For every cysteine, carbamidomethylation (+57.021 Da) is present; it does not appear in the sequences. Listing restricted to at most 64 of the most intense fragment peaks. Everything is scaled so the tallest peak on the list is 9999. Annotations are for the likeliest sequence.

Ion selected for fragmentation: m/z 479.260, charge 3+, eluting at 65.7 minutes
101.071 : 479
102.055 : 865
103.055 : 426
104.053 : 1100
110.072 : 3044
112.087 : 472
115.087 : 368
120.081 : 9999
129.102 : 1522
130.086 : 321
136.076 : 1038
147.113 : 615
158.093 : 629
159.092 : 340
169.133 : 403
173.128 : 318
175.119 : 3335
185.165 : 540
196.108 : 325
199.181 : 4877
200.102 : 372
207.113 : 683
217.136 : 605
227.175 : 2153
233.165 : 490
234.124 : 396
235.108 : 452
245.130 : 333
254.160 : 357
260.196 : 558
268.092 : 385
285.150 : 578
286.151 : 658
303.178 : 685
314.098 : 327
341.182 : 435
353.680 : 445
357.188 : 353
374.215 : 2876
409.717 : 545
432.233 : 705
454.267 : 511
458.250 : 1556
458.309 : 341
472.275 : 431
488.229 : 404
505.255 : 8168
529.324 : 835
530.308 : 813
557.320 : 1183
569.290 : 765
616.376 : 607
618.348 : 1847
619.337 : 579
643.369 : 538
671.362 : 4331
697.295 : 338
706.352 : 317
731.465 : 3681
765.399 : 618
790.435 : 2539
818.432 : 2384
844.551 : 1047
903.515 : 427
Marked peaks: 175.12 (y1); 303.18 (y2); 374.22 (y3); 505.26 (y4); 254.16 (b2); 458.25 (b4); 557.32 (b5); 671.36 (b6); 818.43 (b7); 409.72 (b7++); 158.09 (y1-NH3); 286.15 (y2-NH3); 357.19 (y3-NH3); 488.23 (y4-NH3); 529.32 (a5); 643.37 (a6); 790.44 (a7); 200.10 (int(AQ)); 245.13 (int(PF)); 101.07 (immonium Q); 104.05 (immonium M); 112.09 (immonium R-NH3); 120.08 (immonium F)
Ranking:
  RPFGVNFLMAQR (prob. 99%)
PTMs: none; Formula: C65H102N20O15S; Share of listed intensity explained: 55%; Bond coverage: 9 of 11; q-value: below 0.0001; Protein's organism: Myxococcus xanthus; Neutral mass: 1434.758 Da

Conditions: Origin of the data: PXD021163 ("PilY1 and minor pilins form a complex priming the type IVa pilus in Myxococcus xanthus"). Sample origin: Myxococcus xanthus DK 1622. Sample details: strain: DK1622 derivative. Proteins were proteolysed with trypsin. MS instrument: Q Exactive.